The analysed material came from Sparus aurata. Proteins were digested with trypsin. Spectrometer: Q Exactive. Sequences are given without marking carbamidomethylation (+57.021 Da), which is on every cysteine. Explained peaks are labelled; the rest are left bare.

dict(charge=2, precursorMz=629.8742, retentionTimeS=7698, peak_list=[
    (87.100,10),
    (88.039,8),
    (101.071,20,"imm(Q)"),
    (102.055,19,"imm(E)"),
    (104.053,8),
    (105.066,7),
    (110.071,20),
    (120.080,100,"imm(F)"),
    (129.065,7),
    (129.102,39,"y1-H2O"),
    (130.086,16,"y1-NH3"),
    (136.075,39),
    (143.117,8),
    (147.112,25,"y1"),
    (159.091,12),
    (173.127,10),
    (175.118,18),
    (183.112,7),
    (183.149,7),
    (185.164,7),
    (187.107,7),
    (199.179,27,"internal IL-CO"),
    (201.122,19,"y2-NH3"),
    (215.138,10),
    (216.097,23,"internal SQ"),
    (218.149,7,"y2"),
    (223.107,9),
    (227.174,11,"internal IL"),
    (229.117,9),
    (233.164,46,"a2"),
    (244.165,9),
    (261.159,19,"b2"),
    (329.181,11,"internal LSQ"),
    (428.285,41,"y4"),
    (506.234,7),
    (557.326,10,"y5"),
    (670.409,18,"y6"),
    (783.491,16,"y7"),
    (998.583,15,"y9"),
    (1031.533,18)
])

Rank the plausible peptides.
{"FLSQILEPLAK": 0.99}

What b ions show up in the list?
b2.

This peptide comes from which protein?
F-box protein 22 (FBXO22, A0A671WF76), residues 227 to 237.

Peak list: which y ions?
y1, y2, y4, y5, y6, y7 and y9.

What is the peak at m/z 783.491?
m/z 783.491 is assigned as y7, that is, the last 7 residues (ILEPLAK), charge 1+.